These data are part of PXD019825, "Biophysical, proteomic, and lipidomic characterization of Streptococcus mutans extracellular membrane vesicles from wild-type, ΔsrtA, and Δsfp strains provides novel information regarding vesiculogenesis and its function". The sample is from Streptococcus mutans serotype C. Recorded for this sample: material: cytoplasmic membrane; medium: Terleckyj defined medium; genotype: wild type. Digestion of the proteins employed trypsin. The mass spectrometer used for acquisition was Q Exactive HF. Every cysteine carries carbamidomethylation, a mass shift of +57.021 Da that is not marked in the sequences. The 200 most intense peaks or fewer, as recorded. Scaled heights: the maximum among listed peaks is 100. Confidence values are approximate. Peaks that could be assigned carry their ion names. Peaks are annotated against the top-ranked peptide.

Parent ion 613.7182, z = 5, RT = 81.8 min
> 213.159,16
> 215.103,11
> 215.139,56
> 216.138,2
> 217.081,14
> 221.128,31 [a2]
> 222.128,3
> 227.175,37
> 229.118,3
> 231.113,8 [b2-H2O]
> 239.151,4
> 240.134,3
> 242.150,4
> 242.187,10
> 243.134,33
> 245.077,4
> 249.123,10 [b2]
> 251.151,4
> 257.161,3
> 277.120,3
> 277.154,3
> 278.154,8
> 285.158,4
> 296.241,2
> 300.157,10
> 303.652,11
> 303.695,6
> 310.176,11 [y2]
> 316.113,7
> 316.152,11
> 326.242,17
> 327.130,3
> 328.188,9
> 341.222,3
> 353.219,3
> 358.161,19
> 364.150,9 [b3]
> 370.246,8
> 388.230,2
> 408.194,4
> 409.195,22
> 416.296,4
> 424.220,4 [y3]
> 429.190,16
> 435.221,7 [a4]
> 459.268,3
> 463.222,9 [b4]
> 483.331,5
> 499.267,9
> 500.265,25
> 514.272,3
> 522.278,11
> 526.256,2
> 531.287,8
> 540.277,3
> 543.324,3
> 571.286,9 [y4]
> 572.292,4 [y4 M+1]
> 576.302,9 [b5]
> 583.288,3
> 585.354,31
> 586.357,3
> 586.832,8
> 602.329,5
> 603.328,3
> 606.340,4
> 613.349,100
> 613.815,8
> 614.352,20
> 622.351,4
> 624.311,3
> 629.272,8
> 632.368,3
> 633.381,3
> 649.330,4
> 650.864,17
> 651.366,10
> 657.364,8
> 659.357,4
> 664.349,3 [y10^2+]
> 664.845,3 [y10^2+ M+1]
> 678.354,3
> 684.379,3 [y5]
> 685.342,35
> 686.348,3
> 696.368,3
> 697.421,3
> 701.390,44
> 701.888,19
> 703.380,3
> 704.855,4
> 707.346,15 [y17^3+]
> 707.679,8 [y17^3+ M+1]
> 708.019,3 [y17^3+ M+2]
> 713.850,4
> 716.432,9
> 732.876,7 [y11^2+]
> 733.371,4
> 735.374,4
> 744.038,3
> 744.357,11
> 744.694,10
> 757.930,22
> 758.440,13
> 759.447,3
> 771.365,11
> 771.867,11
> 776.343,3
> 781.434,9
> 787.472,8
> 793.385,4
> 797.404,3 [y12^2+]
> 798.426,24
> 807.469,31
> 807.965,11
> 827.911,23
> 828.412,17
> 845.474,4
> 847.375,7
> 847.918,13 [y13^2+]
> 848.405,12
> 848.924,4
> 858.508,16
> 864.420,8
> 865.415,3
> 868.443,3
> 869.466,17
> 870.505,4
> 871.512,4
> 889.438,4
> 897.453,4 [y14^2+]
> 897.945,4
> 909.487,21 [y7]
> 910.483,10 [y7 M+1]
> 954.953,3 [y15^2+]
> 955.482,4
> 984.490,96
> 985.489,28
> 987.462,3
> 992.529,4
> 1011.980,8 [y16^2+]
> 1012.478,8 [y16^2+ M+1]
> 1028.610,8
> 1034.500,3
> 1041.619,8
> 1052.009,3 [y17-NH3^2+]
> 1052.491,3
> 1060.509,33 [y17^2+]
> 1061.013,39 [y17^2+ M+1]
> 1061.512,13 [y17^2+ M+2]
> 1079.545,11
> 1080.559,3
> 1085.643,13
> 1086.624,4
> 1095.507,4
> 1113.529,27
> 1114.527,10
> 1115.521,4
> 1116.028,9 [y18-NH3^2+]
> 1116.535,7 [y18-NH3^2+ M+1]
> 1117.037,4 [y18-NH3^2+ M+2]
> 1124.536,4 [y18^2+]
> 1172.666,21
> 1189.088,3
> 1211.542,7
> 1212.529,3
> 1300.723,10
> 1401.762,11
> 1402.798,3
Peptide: FTDVLIKQPNDVTEHFRDPQIFNYK
Confidence: 99%
Modified residues: none
Bond coverage: 18 of 24
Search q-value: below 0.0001
Observed mass: 3063.555 Da
Order not fixed by the main ion series: F1-T2, I6-K7, F16-D18, P19-Q20, Y24-K25
Looks chimeric with: LEDAIYIMMK [z=2] - 243.134 = b2; 278.154 = y2; 358.161 = b3; 409.195 = y3; 522.278 = y4; 685.342 = y5; 798.426 = y6; 869.466 = y7; 984.490 = y8; 1113.529 = y9